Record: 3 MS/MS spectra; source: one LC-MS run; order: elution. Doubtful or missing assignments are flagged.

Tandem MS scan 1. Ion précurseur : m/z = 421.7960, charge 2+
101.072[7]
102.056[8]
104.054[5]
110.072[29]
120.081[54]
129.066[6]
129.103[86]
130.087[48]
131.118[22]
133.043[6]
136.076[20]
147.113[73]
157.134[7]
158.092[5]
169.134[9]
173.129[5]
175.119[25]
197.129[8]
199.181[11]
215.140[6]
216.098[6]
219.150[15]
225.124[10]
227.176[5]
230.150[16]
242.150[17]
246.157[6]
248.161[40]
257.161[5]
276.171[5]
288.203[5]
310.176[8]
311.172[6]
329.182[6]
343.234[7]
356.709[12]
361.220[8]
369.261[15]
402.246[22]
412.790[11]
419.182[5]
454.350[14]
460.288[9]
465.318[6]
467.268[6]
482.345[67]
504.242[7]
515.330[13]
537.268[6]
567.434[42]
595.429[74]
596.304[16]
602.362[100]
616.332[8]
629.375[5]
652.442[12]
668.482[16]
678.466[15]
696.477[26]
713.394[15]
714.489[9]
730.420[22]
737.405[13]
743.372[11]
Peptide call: not identified

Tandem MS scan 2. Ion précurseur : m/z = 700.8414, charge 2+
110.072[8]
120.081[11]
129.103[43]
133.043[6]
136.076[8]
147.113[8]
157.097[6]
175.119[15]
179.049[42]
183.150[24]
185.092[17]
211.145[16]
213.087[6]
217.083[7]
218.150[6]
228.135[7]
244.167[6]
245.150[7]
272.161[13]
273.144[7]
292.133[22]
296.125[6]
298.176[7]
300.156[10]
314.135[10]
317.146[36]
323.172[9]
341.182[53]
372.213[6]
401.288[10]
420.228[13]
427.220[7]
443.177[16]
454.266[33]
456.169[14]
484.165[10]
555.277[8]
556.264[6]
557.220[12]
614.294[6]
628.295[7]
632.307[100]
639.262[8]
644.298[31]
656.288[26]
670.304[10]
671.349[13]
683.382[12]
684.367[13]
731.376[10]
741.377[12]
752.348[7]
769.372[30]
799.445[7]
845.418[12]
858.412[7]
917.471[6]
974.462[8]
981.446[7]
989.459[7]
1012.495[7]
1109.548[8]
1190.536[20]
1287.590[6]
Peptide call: no reliable match

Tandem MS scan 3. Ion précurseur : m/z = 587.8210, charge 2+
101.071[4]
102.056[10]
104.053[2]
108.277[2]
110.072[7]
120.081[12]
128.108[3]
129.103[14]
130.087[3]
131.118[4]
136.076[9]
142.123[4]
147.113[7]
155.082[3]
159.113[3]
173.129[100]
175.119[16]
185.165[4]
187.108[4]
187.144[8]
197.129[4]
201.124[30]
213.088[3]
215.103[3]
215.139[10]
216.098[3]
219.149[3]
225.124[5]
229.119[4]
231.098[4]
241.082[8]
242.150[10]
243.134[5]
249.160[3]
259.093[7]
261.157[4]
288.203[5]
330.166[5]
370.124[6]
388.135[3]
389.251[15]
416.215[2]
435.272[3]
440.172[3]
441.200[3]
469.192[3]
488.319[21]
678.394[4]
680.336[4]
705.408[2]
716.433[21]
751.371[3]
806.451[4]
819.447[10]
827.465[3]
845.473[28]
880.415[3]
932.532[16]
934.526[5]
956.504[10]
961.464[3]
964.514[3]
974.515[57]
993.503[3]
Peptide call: SIEEEVVTLR [95%]
Error: +2.8 ppm
Bond coverage: 7 of 9
Ions assigned: [(175.119, "y1"), (288.203, "y2"), (389.251, "y3"), (488.319, "y4"), (716.433, "y6"), (845.473, "y7"), (974.515, "y8"), (201.124, "b2"), (330.166, "b3"), (827.465, "y7-H2O"), (956.504, "y8-H2O"), (441.200, "b4-H2O"), (173.129, "a2"), (187.144, "TL-CO internal"), (197.129, "TL-H2O internal"), (215.139, "TL internal"), (225.124, "IE-H2O internal"), (229.119, "EV internal"), (231.098, "EE-CO internal"), (241.082, "EE-H2O internal"), (243.134, "IE internal"), (259.093, "EE internal"), (370.124, "EEE-H2O internal"), (388.135, "EEE internal"), (102.056, "Imm-E")]

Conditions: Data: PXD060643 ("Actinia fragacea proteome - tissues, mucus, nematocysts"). The sample was obtained from Actinia fragacea. Conditions of this sample: extract: SDT buffer protein extract, trypsin digest. The protease used was trypsin. MS2 spectra: HCD, acquired on Q Exactive HF.